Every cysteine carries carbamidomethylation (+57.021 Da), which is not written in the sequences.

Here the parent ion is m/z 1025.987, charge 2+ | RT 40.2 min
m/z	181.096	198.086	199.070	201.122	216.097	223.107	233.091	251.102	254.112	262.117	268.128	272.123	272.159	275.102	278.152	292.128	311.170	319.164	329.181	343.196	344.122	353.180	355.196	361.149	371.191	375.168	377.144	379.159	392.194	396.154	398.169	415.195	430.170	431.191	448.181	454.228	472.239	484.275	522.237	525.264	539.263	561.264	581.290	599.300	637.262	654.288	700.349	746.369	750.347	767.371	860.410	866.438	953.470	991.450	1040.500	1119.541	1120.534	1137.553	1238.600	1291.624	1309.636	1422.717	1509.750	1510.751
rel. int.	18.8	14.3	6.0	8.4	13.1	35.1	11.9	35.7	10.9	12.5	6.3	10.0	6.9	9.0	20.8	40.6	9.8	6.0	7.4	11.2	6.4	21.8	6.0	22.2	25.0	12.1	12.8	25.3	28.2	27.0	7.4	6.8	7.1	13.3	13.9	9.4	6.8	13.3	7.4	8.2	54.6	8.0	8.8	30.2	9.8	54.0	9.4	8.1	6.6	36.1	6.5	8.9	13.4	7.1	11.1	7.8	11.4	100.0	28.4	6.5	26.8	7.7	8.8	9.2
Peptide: YSYQSLATPSSVIDFNMK
Reliability: near certain
Modified residues: none
Chemical formula: C92H139N21O30S
Explained intensity: 81%
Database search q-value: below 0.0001
Source protein: Proline-specific endopeptidase (Fjoh_2556, A5FGU1)
Protein positions: 381-398
Observed mass: 2049.959 Da
Stretches of unproven order: Y1-S2, Y3-Q4, M17-K18
Peak identities:
  198.086 QS-H2O internal
  201.122 SL internal
  216.097 QS internal
  223.107 a2
  233.091 b2-H2O
  251.102 b2
  254.112 PSS-H2O internal
  262.117 FN internal
  272.123 PSS internal
  272.159 SLA internal
  278.152 y2
  292.128 YQ internal
  311.170 QSL-H2O internal
  329.181 QSL internal
  361.149 SYQ-H2O internal
  371.191 PSSV internal
  375.168 y3-NH3
  377.144 DFN internal
  379.159 SYQ internal
  392.194 y3
  396.154 b3-H2O
  484.275 PSSVI internal
  522.237 y4-NH3
  539.263 y4
  599.300 PSSVID internal
  637.262 y5-NH3
  654.288 y5
  746.369 y14-H2O 2+
  750.347 y6-NH3
  767.371 y6
  866.438 y7
  953.470 y8
  1040.500 y9
  1119.541 y10-H2O
  1120.534 y10-NH3
  1137.553 y10
  1238.600 y11
  1291.624 y12-H2O
  1309.636 y12
  1422.717 y13
  1509.750 y14
  1510.751 y14 M+1

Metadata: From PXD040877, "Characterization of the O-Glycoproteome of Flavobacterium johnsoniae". The sample under study is from Flavobacterium johnsoniae UW101. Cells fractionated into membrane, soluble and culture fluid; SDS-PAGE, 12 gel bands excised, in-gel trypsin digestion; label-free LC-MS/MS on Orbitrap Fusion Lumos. Sample details: strain: UW101; material: soluble fraction; extract: SDS-PAGE gel bands, trypsin digest. Proteolytic enzyme: trypsin. These spectra were measured on Orbitrap Fusion Lumos.